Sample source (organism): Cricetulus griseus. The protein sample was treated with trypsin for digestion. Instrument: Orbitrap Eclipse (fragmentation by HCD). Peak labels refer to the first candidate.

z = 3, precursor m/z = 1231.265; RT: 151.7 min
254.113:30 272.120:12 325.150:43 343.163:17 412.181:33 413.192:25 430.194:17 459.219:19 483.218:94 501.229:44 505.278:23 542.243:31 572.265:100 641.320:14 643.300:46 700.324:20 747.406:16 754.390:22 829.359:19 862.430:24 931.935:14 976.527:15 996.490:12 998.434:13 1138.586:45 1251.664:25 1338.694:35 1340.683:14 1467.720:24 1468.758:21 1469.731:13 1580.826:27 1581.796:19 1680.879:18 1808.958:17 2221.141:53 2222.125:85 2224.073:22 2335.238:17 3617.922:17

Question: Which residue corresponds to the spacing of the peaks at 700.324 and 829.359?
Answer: Measured gap 129.035 versus residue mass 129.043: a match to glutamate (E).

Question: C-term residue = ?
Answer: K, lysine.

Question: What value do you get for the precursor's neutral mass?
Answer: 3690.773 Da, i.e. (m/z − 1.00728) × 3.

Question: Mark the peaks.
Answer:
m/z 505.28: y4
m/z 747.41: y6 +EL
m/z 862.43: y7 +D
m/z 1138.59: y9 +YL
m/z 1251.66: y10 +I
m/z 1338.69: y11 +S
m/z 1467.72: y12 +E
m/z 1580.83: y13 +L
m/z 1808.96: y15 +EV
m/z 2221.14: y19
m/z 272.12: b3 +(+42.01)-AAS
m/z 343.16: b4 +A
m/z 430.19: b5 +S
m/z 501.23: b6 +A
m/z 572.27: b7 +A
m/z 643.30: b8 +A
m/z 700.32: b9 +G
m/z 829.36: b10 +E
m/z 254.11: b3-H2O
m/z 325.15: b4-H2O
m/z 412.18: b5-H2O
m/z 483.22: b6-H2O
m/z 542.24: internal PSEVE

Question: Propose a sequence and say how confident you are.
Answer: (+42.01)-AASASAAAGEEDWVLPSEVEVLESIYLDELQVMK, probability 99%

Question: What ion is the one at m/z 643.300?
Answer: At m/z 643.300: b8, corresponding to the first 8 residues (AASASAAA), charge 1+.